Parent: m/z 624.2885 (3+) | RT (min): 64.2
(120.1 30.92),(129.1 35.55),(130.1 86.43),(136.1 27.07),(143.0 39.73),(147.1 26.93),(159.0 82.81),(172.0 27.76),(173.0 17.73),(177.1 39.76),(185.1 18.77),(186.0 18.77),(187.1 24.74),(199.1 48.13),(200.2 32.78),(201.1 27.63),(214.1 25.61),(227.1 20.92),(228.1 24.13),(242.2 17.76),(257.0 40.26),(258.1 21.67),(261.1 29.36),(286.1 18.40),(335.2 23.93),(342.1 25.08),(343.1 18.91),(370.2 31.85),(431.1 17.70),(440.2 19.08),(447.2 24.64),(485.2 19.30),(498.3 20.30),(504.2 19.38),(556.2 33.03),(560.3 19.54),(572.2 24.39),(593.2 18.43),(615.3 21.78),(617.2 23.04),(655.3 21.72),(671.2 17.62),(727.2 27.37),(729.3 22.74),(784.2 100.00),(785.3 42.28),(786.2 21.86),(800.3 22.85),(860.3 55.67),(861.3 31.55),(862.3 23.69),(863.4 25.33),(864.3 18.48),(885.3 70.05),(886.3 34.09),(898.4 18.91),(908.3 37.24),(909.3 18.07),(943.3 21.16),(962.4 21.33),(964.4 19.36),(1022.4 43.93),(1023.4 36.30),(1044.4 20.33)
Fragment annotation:
y1 +K	147.1
y3 +ST	335.2
y4 +Y	498.3
y6 +ND	727.2
y7 +G	784.2
y8 +T	885.3
b2 +AA	143.0
b3 +N	257.0
b4 +I	370.2
b5 +D	485.2
b6 +S	572.2
b8 +LD	800.3
y1-H2O or b3^2	129.1
Imm-Y	136.1
Imm-W	159.0
y7 isotope	785.3
y8 isotope	886.3
Plausible peptides:
#1 AANIDSLDWTGNDYSTK - high
PTMs: none | Elemental formula: C80H119N21O31 | Mass error: +3.0 ppm | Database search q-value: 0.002 | Protein's organism: Exaiptasia diaphana | Observed mass: 1869.844 Da | Residues whose order the peaks leave open: L7-D8, N12-D13, S15-T16

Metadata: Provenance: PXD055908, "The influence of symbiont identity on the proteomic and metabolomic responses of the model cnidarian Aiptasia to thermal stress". This one is from Exaiptasia diaphana. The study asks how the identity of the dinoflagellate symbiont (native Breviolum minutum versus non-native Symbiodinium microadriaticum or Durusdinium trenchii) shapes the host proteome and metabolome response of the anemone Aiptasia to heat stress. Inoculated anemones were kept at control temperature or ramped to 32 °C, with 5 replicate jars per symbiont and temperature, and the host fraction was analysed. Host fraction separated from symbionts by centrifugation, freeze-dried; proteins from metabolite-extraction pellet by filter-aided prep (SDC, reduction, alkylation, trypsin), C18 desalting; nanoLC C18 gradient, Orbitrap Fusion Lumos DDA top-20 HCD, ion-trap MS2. Sample details: material: host tissue fraction (symbionts removed). The digesting enzyme was trypsin. The instrument was Orbitrap Fusion Lumos, and the fragmentation method was HCD. Fragment m/z values are accurate only to about 0.5.